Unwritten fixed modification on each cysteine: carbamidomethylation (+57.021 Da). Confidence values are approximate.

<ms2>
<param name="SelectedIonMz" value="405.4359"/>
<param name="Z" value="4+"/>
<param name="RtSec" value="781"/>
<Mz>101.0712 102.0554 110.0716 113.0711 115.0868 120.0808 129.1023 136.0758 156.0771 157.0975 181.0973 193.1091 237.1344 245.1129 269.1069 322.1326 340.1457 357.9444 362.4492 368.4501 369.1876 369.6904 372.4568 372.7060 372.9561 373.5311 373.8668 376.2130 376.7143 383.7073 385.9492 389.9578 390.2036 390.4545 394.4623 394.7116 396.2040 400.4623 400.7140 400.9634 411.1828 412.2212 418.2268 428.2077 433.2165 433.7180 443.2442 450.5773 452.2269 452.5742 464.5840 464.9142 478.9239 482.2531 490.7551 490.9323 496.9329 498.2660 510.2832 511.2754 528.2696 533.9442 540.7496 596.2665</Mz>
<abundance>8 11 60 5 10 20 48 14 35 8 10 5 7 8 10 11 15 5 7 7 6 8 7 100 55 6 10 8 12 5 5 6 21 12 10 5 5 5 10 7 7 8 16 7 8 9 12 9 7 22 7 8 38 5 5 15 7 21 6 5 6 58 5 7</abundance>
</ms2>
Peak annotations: [(156.0771, "y1 +H"), (540.7496, "y9^2"), (269.1069, "b2 +HM"), (340.1457, "b3 +A"), (411.1828, "b4 +A"), (596.2665, "b6 +QG"), (322.1326, "b3-H2O"), (101.0712, "imm. Q"), (102.0554, "imm. E"), (110.0716, "imm. H")]
Best candidate: HMAAQGDHVECVKH
Estimated probability: 0.75
Alternatives: something else 0.25
Neutral mass: 1617.714 Da

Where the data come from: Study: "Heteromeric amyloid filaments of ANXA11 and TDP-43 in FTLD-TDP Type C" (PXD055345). Sample: Homo sapiens. Sample details: material: prefrontal cortex, sarkosyl-insoluble filament extract; clinical group: FTLD-TDP type C; extract: sarkosyl-insoluble, chymotrypsin digest; fraction: 1. The digesting enzyme was chymotrypsin. The instrument in this experiment was Q Exactive Plus; ions were fragmented by HCD.